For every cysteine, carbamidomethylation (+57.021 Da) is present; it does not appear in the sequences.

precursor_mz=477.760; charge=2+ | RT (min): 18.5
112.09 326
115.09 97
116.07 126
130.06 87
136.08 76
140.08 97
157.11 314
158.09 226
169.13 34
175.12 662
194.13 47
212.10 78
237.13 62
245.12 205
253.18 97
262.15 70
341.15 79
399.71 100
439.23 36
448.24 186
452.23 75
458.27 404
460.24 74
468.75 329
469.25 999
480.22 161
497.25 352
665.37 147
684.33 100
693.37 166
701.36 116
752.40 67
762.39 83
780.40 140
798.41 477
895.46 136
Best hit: RPNEPVSR
P(correct): 0.99
Elemental formula: C39H67N15O13 | Theoretical neutral mass: 953.5043 Da | Bond coverage: 5 of 7 | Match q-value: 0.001 | Source protein: SLH domain-containing protein (sek0027, Q8GMR4) | Residues: 68-75 | Protein's organism: Synechococcus elongatus | Termini: one end was not made by the enzyme
Fragment assignments:
| m/z | ion |
|---|---|
| 112.09 | R-NH3 immonium |
| 157.11 | y1-H2O |
| 158.09 | y1-NH3 |
| 175.12 | y1 |
| 212.10 | int PN |
| 237.13 | b2-NH3 |
| 245.12 | y2-NH3 |
| 262.15 | y2 |
| 341.15 | int PNE |
| 399.71 | y7++ |
| 458.27 | y4 |
| 468.75 | precursor-H2O++ |
| 469.25 | precursor-NH3++ |
| 480.22 | b4-NH3 |
| 497.25 | b4 |
| 665.37 | a6 |
| 684.33 | y6-NH3 |
| 693.37 | b6 |
| 701.36 | y6 |
| 752.40 | a7 |
| 762.39 | b7-H2O |
| 780.40 | b7 |
| 798.41 | y7 |

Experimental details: Organism(s): Synechococcus elongatus PCC 7942 = FACHB-805. Sample details: strain: PCC 7942; material: isolated thylakoid membranes; genotype: wild type; medium: BG11; treatment: growth light (40 µmol photons m-2 s-1); time: 14 days. Proteins were digested with trypsin. Spectrometer: Q Exactive.